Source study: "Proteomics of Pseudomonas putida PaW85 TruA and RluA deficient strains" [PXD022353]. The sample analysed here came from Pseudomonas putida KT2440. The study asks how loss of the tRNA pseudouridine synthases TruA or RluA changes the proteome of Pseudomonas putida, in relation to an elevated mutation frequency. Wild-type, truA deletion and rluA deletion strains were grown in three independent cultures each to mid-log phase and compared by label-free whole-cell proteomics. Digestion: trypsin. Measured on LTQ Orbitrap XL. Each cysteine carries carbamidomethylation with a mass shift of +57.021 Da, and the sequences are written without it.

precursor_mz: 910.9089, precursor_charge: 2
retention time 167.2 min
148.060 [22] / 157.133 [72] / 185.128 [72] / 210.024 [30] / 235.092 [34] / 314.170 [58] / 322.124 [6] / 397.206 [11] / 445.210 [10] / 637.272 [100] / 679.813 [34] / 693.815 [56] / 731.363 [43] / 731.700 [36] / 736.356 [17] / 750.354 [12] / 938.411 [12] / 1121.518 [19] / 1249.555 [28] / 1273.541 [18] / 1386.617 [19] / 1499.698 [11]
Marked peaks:
148.060  y1 +E
235.092  y2 +S
322.124  y3 +S
185.128  b2 +AL
314.170  b3 +E
445.210  b4 +M
1273.541  b11
637.272  b11(2+)
1386.617  b12 +L
693.815  b12(2+)
1499.698  b13 +L
750.354  b13(2+)
679.813  y12-18(2+)
938.411  b8-18
157.133  a2
Top candidate: ALEMMDKHAMDLLSSE
Estimated probability: 90%
Chemical formula: C75H125N19O27S3
Theoretical neutral mass: 1819.8154 Da
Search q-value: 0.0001
Taxon: Pseudomonas putida
Precursor neutral mass: 1819.803 Da